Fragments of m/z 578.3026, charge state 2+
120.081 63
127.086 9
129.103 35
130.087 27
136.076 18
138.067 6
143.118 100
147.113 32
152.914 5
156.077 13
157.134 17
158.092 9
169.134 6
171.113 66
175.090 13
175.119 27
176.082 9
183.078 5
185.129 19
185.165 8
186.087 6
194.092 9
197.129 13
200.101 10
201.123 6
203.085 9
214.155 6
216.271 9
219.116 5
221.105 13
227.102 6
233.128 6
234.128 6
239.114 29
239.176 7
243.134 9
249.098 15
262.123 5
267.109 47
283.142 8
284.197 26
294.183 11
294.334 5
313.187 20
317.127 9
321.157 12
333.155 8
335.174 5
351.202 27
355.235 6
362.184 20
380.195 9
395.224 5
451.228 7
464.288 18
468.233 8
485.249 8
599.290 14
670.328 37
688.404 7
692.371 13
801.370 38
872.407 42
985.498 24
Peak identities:
m/z 175.119: y(1)
m/z 485.249: y(3)
m/z 599.290: y(4)
m/z 670.328: y(5)
m/z 801.370: y(6)
m/z 872.407: y(7)
m/z 985.498: y(8)
m/z 171.113: b(2)
m/z 284.197: b(3)
m/z 355.235: b(4)
m/z 158.092: y(1)-NH3
m/z 321.157: y(2)-NH3
m/z 143.118: a(2)
m/z 157.134: internal-LA-CO
m/z 175.090: internal-AM-CO
m/z 185.129: internal-LA
m/z 186.087: internal-AN
m/z 203.085: internal-AM
m/z 317.127: internal-MAN
m/z 333.155: internal-ANF
m/z 120.081: F immonium
m/z 136.076: Y immonium
First choice: AVLAMANFYR, near certain
PTMs: none
Molecular formula: C53H82N14O13S
Calculated mass: 1154.5906 Da
Share of listed intensity explained: 52%
Bond coverage: 7 of 9
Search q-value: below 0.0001
Species: Proteus mirabilis
Precursor neutral mass: 1154.591 Da

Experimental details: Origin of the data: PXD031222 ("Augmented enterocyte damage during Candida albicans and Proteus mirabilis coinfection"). Species in the dataset: Candida albicans and Proteus mirabilis HI4320. Pellets were bead-beaten in SDS lysis buffer; supernatants were concentrated on C4 SPE. Proteins were reduced, alkylated, acetone-precipitated and digested with trypsin/LysC. Nano-LC on a 50 cm C18 column, positive ESI, Q Exactive HF data-dependent Top15 HCD, label-free. Proteolysis: trypsin. MS/MS acquired on Q Exactive HF.